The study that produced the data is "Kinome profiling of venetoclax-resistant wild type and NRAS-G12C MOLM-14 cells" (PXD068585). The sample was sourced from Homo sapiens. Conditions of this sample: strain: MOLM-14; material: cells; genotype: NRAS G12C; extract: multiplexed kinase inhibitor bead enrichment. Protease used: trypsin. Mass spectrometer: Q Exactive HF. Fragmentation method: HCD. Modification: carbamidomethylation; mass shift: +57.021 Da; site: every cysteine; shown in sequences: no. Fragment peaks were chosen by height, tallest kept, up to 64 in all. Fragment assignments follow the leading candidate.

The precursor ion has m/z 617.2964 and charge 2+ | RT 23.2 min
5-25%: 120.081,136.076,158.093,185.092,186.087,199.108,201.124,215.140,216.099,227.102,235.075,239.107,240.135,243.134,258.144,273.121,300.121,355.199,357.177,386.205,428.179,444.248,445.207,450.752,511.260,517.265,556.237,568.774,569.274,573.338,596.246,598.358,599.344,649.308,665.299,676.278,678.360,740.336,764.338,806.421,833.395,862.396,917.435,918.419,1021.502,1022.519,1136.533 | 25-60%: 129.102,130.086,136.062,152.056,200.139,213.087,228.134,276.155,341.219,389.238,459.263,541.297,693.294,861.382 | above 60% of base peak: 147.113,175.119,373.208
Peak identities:
147.113 y1
276.155 y2
373.208 y3
444.248 y4
541.297 y5
678.360 y6
806.421 y7
1021.502 y9
511.260 y9²⁺
1136.533 y10
568.774 y10²⁺
213.087 b2
300.121 b3
428.179 b4
556.237 b5
693.294 b6
861.382 b8
129.102 y1-H2O
130.086 y1-NH3
258.144 y2-H2O
355.199 y3-H2O
917.435 y8-NH3
676.278 b6-NH3
185.092 a2
665.299 a6
833.395 a8
199.108 PE-CO internal
216.099 SQ internal
227.102 PE internal
569.274 y10²⁺ iso1
Possible sequences:
1. PDSQQHPAPEK (prob. 99%)
Calculated mass: 1232.5786 Da | Precursor error: -0.3 ppm | Explained intensity: 53% | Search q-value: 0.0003 | Taxon: Homo sapiens | Precursor neutral mass: 1232.578 Da